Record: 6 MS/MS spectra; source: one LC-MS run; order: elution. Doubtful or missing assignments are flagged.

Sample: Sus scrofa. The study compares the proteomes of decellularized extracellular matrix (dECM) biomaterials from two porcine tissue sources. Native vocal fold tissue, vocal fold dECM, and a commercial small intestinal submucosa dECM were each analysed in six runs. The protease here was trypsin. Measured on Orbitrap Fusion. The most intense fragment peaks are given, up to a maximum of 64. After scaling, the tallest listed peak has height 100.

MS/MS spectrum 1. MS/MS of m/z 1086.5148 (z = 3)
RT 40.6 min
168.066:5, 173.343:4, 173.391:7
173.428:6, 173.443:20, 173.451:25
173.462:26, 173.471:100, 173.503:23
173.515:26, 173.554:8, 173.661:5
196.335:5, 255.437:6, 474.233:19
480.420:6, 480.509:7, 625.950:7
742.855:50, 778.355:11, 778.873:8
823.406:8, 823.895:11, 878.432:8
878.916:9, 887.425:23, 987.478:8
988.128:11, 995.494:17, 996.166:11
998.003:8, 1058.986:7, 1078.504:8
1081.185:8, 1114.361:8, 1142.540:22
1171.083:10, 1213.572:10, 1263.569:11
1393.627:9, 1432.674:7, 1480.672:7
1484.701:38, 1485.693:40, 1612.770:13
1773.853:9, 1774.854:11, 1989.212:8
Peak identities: y4 = 474.233; y16++ = 742.855; b18++ = 823.406; b20-H2O++ = 878.432; b20-NH3++ = 878.916; b20++ = 887.425; y22++ = 998.003; b25-NH3++ = 1078.504; y12 = 1142.540; y13 = 1213.572; b14 = 1263.569; y16 = 1484.701; y16 M+1 = 1485.693; y18 = 1612.770; b20 = 1773.853; b20 M+1 = 1774.854
Matches:
- GPSGPP[Oxidation]GPDGNKGEP[Oxidation]GVLGAP[Oxidation]GTAGPSGP[Oxidation]SGLP[Oxidation]GER: speculative
- GPSGPP[Oxidation]GPDGNKGEP[Oxidation]GVLGAP[Oxidation]GTAGP[Oxidation]SGPSGLP[Oxidation]GER: speculative
Too few site-determining ions to place the modification firmly.

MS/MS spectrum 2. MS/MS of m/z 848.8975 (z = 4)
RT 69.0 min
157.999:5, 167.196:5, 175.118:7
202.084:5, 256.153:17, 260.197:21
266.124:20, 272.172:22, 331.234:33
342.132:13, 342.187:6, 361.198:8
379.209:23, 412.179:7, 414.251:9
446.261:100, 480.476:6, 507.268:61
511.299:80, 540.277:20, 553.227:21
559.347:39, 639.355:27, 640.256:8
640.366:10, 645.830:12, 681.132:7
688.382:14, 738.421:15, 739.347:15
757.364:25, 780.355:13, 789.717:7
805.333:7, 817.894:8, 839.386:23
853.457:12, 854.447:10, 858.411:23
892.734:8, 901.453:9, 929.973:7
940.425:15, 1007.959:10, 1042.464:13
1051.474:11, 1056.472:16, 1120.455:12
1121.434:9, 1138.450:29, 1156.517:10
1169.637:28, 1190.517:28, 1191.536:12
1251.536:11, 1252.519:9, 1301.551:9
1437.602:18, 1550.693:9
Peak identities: y1 = 175.118; y5++ = 256.153; y2 = 272.172; internal PED = 342.132; y7-NH3++ = 361.198; y4 = 414.251; y5 = 511.299; y10++ = 540.277; b6-H2O = 553.227; y6 = 639.355; y13++ = 645.830; y7 = 738.421; y8 = 853.457; b19++ = 1007.959; b20-H2O++ = 1042.464; b20++ = 1051.474; b11 = 1120.455
Matches:
- AAN[Deamidated]SPEGQNYSSELHVSLESPGGPEDVQPAAPR with an M+1 precursor: tentative
- AANSPEGQN[Deamidated]YSSELHVSLESPGGPEDVQPAAPR with an M+1 precursor: speculative
- AANSPEGQ[Deamidated]NYSSELHVSLESPGGPEDVQPAAPR with an M+1 precursor: speculative

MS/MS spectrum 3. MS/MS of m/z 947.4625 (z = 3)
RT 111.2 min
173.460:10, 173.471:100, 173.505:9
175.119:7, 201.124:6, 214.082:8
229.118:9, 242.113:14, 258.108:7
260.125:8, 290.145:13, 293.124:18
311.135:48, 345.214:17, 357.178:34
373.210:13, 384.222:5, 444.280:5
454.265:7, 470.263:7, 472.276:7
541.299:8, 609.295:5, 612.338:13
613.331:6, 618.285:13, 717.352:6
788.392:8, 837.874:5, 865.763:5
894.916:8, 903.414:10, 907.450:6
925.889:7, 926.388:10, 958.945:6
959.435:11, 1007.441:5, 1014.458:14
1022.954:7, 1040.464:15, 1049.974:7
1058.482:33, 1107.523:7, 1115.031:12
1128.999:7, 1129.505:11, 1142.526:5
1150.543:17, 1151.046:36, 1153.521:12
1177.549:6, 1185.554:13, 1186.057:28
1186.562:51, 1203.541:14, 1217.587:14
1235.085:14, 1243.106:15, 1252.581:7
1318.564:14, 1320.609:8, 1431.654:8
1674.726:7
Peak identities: y1 = 175.119; a2 = 201.124; b2 = 229.118; y2 = 290.145; b3 = 357.178; internal QIAA = 384.222; b4 = 470.263; b5 = 541.299; b6 = 612.338; y5 = 618.285; y6 = 717.352; y7 = 788.392; y14++ = 837.874; y8 = 903.414; y16++ = 958.945; y17-NH3++ = 1014.458; y17++ = 1022.954; y9 = 1040.464; y18-NH3++ = 1049.974; y18++ = 1058.482; y19++ = 1115.031; y20++ = 1150.543; y20++ M+1 = 1151.046; y21-NH3++ = 1177.549; y21++ = 1186.057; y21++ M+1 = 1186.562; y10 = 1203.541; y11 = 1318.564; y12 = 1431.654; y14 = 1674.726
Matches:
- VEQIAAIAQELNELDYHDAVNVN[Deamidated]DR: fair
- VEQIAAIAQELNELDYHDAVN[Deamidated]VNDR: speculative
Too few site-determining ions to place the modification firmly.

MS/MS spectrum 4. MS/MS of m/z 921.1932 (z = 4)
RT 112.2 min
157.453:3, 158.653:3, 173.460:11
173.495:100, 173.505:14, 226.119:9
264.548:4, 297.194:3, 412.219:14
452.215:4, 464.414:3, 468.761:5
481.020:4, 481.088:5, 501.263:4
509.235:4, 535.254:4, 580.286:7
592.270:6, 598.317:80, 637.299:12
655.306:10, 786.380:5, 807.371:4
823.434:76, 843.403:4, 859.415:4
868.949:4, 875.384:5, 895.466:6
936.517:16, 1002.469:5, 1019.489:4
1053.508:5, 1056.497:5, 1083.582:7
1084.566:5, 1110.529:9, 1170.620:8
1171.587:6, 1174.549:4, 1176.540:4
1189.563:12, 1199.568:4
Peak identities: internal PQ = 226.119; y7++ = 412.219; internal PPQE = 452.215; y8++ = 468.761; y4 = 501.263; internal PP[Oxidation]GPP[Oxidation]G = 535.254; y5 = 598.317; b8-H2O = 637.299; b8 = 655.306; y7 = 823.434; y8 = 936.517; b12 = 1019.489; y20-NH3++ = 1056.497; y9 = 1083.582; y10 = 1170.620; b14 = 1189.563
Matches:
- TGDAGPVGPP[Oxidation]GPP[Oxidation]GP[Oxidation]PGPPGPPSGGFDFSFLPQPPQEK: speculative
- TGDAGPVGP[Oxidation]PGPP[Oxidation]GPP[Oxidation]GPPGPPSGGFDFSFLPQPPQEK: speculative
- TGDAGPVGP[Oxidation]PGPP[Oxidation]GPPGPP[Oxidation]GPPSGGFDFSFLPQPPQEK: speculative
Too few site-determining ions to place the modification firmly.

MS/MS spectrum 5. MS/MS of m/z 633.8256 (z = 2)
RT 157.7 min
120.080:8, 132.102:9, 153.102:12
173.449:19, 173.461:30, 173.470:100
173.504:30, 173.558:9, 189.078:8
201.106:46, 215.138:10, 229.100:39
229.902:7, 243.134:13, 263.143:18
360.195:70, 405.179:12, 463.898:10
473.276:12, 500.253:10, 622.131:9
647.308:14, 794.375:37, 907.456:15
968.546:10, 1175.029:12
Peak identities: imm. F = 120.080; y1 = 132.102; a2 = 215.138; b2 = 243.134; y2 = 263.143; y3 = 360.195; internal FEQ = 405.179; y4 = 473.276; b5 = 647.308; b6 = 794.375; b7 = 907.456
Matches:
- IEFEQFLPML: firm

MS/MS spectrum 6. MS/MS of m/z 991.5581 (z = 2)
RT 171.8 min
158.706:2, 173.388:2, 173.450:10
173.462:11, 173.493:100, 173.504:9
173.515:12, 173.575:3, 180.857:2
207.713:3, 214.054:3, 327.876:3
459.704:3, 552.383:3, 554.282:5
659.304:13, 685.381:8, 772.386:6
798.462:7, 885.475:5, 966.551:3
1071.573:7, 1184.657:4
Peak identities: b5-H2O = 554.282; y6 = 659.304; b6 = 685.381; y7 = 772.386; b7 = 798.462; y8 = 885.475; y10 = 1071.573; y11 = 1184.657
Matches:
- DIITEILISVLLPNEN[Deamidated]GK: fair
- DIITEILISVLLPN[Deamidated]ENGK: speculative
Too few site-determining ions to place the modification firmly.